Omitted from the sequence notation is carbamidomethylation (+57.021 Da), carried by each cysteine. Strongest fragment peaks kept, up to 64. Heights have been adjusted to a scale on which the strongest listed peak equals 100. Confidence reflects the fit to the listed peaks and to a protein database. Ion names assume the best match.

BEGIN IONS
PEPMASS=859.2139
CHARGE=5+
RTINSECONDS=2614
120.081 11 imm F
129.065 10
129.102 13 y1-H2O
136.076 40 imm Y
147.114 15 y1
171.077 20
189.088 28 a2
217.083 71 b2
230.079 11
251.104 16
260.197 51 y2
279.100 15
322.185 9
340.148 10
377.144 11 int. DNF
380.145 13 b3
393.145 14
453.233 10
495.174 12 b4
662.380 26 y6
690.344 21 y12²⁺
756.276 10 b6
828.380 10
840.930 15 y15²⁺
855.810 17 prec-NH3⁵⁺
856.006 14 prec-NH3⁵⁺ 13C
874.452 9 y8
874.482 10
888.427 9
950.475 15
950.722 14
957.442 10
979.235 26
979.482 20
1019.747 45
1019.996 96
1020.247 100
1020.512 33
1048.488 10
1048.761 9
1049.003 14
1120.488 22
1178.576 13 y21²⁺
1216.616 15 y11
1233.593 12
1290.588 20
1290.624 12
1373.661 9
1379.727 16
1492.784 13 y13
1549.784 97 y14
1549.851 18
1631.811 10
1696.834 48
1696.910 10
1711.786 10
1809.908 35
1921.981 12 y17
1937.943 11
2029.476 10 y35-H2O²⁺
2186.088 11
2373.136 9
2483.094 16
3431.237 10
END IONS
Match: TDYDNFLM[Oxidation]AHLINEKDGETFQLMGLYGREPDLSSDIK
Match probability: 0.70
Lower-ranked matches: TDYDNFLMAHLINEKDGETFQLM[Oxidation]GLYGREPDLSSDIK (0.20)
Observed mass: 4291.033 Da

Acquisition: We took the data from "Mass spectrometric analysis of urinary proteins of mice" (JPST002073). The analysed material came from Mus musculus. Protein cleavage by trypsin. Measurements were performed with TripleTOF 5600 as the instrument.